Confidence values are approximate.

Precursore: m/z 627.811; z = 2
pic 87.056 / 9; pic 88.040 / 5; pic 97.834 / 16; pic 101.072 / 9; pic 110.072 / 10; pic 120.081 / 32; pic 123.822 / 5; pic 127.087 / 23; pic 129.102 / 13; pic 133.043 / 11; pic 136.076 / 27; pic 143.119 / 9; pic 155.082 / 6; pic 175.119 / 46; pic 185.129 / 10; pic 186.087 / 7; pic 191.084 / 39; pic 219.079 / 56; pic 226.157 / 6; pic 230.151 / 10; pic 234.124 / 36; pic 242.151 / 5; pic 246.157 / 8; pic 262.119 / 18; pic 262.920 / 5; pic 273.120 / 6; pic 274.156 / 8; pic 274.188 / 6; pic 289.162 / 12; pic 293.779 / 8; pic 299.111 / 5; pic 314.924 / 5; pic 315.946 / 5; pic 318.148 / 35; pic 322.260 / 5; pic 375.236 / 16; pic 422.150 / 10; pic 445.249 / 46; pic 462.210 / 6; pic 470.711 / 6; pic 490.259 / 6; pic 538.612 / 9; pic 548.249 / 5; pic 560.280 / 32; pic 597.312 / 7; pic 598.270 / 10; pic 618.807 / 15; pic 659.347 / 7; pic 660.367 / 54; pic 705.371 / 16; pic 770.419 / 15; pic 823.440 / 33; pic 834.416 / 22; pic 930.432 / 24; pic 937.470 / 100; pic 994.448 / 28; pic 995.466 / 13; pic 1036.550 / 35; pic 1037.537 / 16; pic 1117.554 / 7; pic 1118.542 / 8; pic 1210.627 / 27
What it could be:
1) M[Oxidation]AVNYGLDTVR (very strong, 99%)
PTMs: oxidation on M1 | Elemental formula: C53H87N15O18S | Backbone bonds with an ion: 8 of 10 | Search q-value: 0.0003 | Order taken from the database: M1-A2, G6-L7
Labelled peaks:
pic 87.056 / 9 <Imm-N>; pic 88.040 / 5 <Imm-D>; pic 97.834 / 16 <?>; pic 101.072 / 9 <?>; pic 110.072 / 10 <?>; pic 120.081 / 32 <?>; pic 123.822 / 5 <?>; pic 127.087 / 23 <?>; pic 129.102 / 13 <?>; pic 133.043 / 11 <?>; pic 136.076 / 27 <Imm-Y>; pic 143.119 / 9 <?>; pic 155.082 / 6 <b_2-CH4SO>; pic 175.119 / 46 <y_1>; pic 185.129 / 10 <?>; pic 186.087 / 7 <?>; pic 191.084 / 39 <a_2>; pic 219.079 / 56 <b_2>; pic 226.157 / 6 <?>; pic 230.151 / 10 <?>; pic 234.124 / 36 <?>; pic 242.151 / 5 <?>; pic 246.157 / 8 <?>; pic 262.119 / 18 <?>; pic 262.920 / 5 <?>; pic 273.120 / 6 <?>; pic 274.156 / 8 <?>; pic 274.188 / 6 <y_2>; pic 289.162 / 12 <?>; pic 293.779 / 8 <?>; pic 299.111 / 5 <?>; pic 314.924 / 5 <?>; pic 315.946 / 5 <?>; pic 318.148 / 35 <b_3>; pic 322.260 / 5 <?>; pic 375.236 / 16 <y_3>; pic 422.150 / 10 <?>; pic 445.249 / 46 <?>; pic 462.210 / 6 <?>; pic 470.711 / 6 <?>; pic 490.259 / 6 <y_4>; pic 538.612 / 9 <?>; pic 548.249 / 5 <?>; pic 560.280 / 32 <?>; pic 597.312 / 7 <?>; pic 598.270 / 10 <?>; pic 618.807 / 15 <p-H2O++>; pic 659.347 / 7 <?>; pic 660.367 / 54 <y_6>; pic 705.371 / 16 <?>; pic 770.419 / 15 <?>; pic 823.440 / 33 <y_7>; pic 834.416 / 22 <?>; pic 930.432 / 24 <?>; pic 937.470 / 100 <y_8>; pic 994.448 / 28 <?>; pic 995.466 / 13 <?>; pic 1036.550 / 35 <y_9>; pic 1037.537 / 16 <?>; pic 1117.554 / 7 <?>; pic 1118.542 / 8 <?>; pic 1210.627 / 27 <?>

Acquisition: The sample derives from Pseudomonas aeruginosa BWHPSA046. Recorded for this sample: strain: PAO1; material: total cell lysate; extract: streptavidin enrichment of desthiobiotin-clicked proteins. The digesting enzyme was trypsin. The spectra were recorded on Q Exactive Plus. Multiply charged fragments may be listed at their singly charged m/z, since the data were charge-deconvoluted.